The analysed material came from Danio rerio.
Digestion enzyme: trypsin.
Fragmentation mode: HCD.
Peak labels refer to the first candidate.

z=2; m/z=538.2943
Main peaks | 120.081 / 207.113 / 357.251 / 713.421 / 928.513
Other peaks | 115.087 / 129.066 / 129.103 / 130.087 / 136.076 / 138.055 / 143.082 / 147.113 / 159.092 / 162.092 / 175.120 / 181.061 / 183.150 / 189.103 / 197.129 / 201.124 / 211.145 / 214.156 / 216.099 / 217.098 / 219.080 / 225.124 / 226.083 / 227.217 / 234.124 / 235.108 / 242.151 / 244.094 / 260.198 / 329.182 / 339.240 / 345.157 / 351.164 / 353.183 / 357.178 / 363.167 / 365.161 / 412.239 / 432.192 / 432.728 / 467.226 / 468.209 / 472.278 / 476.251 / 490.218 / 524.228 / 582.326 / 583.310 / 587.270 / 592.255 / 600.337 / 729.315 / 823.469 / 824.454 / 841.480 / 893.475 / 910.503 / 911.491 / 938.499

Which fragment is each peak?
| m/z | ion |
|---|---|
| 147.113 | y1+ |
| 260.198 | y2+ |
| 357.251 | y3+ |
| 472.278 | y4+ |
| 600.337 | y5+ |
| 713.421 | y6+ |
| 841.480 | y7+ |
| 928.513 | y8+ |
| 235.108 | b2+ |
| 363.167 | b3+ |
| 476.251 | b4+ |
| 129.103 | y1-H2O+ |
| 130.087 | y1-NH3+ |
| 339.240 | y3-H2O+ |
| 582.326 | y5-H2O+ |
| 583.310 | y5-NH3+ |
| 823.469 | y7-H2O+ |
| 824.454 | y7-NH3+ |
| 412.239 | y7-H2O++ |
| 910.503 | y8-H2O+ |
| 911.491 | y8-NH3+ |
| 217.098 | b2-H2O+ |
| 345.157 | b3-H2O+ |
| 207.113 | a2+ |
| 183.150 | internal PL-CO |
| 211.145 | internal PL |
| 214.156 | internal QL-CO |
| 216.099 | internal SQ |
| 242.151 | internal QL |
| 244.094 | internal QD |
| 329.182 | internal SQL |
| 357.178 | internal LQD |
| 120.081 | imm(F) |

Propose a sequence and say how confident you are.
FSQLQDPLK (99%)

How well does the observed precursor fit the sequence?
A theoretical m/z of 538.2928 puts the error at +2.9 ppm.

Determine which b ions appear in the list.
b2, b3 and b4.

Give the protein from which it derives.
Spectrin beta chain (sptbn2, A0AB32TRJ9), residues 1470 to 1478.